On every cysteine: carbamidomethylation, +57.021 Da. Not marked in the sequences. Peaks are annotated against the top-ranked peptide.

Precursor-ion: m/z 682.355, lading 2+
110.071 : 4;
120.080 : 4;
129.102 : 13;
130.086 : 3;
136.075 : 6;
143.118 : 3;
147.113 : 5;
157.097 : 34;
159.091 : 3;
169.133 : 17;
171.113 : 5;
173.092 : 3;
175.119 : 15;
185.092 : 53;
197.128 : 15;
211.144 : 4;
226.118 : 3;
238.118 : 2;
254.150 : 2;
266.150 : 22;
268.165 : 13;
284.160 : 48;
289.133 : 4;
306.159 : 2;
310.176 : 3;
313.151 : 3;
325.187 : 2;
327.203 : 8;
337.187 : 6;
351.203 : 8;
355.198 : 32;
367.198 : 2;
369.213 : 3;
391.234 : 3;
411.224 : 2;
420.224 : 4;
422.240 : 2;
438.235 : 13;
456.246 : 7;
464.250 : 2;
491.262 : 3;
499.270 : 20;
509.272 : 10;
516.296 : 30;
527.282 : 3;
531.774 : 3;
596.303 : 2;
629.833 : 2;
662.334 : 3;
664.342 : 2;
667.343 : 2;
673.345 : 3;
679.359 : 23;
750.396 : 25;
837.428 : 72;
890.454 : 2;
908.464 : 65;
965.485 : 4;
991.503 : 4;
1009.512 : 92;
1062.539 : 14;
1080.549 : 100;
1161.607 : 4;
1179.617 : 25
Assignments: [(136.075, "Imm-Y"), (143.118, "internal VA-28"), (157.097, "a2"), (169.133, "internal PV-28"), (171.113, "internal VA"), (173.092, "internal AT"), (175.119, "y1"), (185.092, "b2"), (197.128, "internal PV"), (211.144, "internal PL"), (266.150, "b3-18"), (268.165, "internal PVA"), (284.160, "b3"), (289.133, "y2-17"), (306.159, "y2"), (327.203, "a4"), (337.187, "b4-18"), (355.198, "b4"), (369.213, "internal PVAT"), (438.235, "b5-18"), (456.246, "b5"), (499.270, "y4-17"), (509.272, "b6-18"), (516.296, "y4"), (527.282, "b6"), (531.774, "y10-18^2"), (596.303, "b7-18"), (629.833, "y12-18^2"), (662.334, "y5-17"), (667.343, "b8-18"), (673.345, "parent-18^2"), (679.359, "y5"), (750.396, "y6"), (837.428, "y7"), (890.454, "y8-18"), (908.464, "y8"), (991.503, "y9-18"), (1009.512, "y9"), (1062.539, "y10-18"), (1080.549, "y10"), (1161.607, "y11-18"), (1179.617, "y11")]
Peptide call: SPVATASAYPLMR (confidence 99%)
Mods: none; Formula: C60H98N16O18S; Observed mass: 1362.695 Da; Cleavage: one end was not made by the enzyme

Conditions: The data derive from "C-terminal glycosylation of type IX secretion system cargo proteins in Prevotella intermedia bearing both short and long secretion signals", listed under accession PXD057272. This sample is of Prevotella intermedia ATCC 25611 = DSM 20706 origin. Conditions of this sample: strain: ATCC 25611; medium: brain-heart infusion and tryptic soy broth with hemin, vitamin K and cysteine; time: 24 h growth. Proteins were subjected to digestion with trypsin. Measurements were performed with Orbitrap Fusion Lumos as the instrument.